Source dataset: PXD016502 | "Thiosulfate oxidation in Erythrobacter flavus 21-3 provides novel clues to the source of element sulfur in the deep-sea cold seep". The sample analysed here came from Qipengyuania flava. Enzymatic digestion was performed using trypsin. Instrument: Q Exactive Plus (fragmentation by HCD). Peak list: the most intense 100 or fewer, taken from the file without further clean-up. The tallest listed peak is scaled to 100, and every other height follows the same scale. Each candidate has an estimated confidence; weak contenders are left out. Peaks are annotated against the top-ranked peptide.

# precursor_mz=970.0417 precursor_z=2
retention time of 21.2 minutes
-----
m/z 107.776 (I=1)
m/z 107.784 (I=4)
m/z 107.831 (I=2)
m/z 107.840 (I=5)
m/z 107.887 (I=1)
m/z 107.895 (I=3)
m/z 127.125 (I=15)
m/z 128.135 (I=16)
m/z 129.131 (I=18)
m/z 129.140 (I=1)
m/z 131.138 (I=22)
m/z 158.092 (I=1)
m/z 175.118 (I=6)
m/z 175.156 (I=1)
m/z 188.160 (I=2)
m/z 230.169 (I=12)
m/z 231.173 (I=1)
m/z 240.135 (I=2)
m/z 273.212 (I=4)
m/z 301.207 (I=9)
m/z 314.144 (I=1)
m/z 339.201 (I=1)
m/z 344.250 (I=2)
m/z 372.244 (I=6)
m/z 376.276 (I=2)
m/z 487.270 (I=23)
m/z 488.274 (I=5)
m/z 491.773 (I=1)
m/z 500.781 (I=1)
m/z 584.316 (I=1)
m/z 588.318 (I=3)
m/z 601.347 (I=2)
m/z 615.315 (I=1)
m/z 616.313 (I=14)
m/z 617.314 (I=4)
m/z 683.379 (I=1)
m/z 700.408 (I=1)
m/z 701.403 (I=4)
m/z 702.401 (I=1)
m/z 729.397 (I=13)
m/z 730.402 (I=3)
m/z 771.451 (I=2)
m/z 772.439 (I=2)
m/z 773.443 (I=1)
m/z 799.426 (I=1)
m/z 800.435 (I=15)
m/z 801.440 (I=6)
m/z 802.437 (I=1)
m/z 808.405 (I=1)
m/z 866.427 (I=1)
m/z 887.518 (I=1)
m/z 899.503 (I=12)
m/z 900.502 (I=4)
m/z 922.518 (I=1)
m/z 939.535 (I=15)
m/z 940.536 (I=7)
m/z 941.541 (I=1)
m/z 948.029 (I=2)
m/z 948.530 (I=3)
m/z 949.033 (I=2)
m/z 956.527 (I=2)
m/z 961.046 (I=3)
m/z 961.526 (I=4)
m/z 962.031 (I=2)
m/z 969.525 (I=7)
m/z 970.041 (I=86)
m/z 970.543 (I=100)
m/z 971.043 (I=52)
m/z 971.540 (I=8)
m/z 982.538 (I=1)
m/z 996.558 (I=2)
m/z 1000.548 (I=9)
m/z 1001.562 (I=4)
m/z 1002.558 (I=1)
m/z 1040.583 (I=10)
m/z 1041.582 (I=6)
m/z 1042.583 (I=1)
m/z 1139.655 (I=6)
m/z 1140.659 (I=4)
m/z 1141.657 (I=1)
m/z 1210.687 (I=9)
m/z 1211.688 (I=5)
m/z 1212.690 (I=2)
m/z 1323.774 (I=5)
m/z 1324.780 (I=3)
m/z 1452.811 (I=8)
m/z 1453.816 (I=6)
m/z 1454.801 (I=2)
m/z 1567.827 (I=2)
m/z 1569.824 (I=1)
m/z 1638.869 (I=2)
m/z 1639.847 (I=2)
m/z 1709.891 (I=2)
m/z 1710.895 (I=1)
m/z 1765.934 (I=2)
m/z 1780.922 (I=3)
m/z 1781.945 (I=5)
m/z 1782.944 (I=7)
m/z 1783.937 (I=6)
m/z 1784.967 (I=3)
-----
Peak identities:
175.118: y1+ +R
601.347: y5+
700.408: y6+ +V
771.451: y7+ +A
939.535: y9+ +PA
1040.583: y10+ +T
1139.655: y11+ +V
1210.687: y12+ +A
1323.774: y13+ +L
1452.811: y14+ +E
1567.827: y15+ +D
1638.869: y16+ +A
301.207: b1+ +(tmt)-A
372.244: b2+ +A
487.270: b3+ +D
616.313: b4+ +E
729.397: b5+ +L
800.435: b6+ +A
899.503: b7+ +V
1000.548: b8+ +T
158.092: y1-NH3+
584.316: y5-NH3+
683.379: y6-NH3+
922.518: y9-NH3+
982.538: b8-H2O+
273.212: a1+
344.250: a2+
588.318: a4+
701.403: a5+
772.439: a6+
961.046: prec-H2O++
961.526: prec-NH3++
970.041: prec++
240.135: internal PAA
314.144: internal GQQ
339.201: internal PAAV
230.169: cleaved tag
127.125: reporter ion
128.135: reporter ion
129.131: reporter ion
129.140: reporter ion
131.138: reporter ion
231.173: cleaved tag iso1
488.274: b3+ iso1
617.314: b4+ iso1
702.401: a5+ iso1
730.402: b5+ iso1
773.443: a6+ iso1
801.440: b6+ iso1
802.437: b6+ iso2
900.502: b7+ iso1
940.536: y9+ iso1
941.541: y9+ iso2
962.031: prec-NH3++ iso1
970.543: prec++ iso1
971.043: prec++ iso2
971.540: prec++ iso3
1041.582: y10+ iso1
1042.583: y10+ iso2
1140.659: y11+ iso1
1141.657: y11+ iso2
1211.688: y12+ iso1
1212.690: y12+ iso2
1324.780: y13+ iso1
1453.816: y14+ iso1
Best candidate: (tmt)-AADELAVTPAAVGQQIR (prob. 99%)
Precursor error: -2.5 ppm
Explained intensity: 88%
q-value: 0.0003
Residues whose order the peaks leave open: P9-A10, G13-I16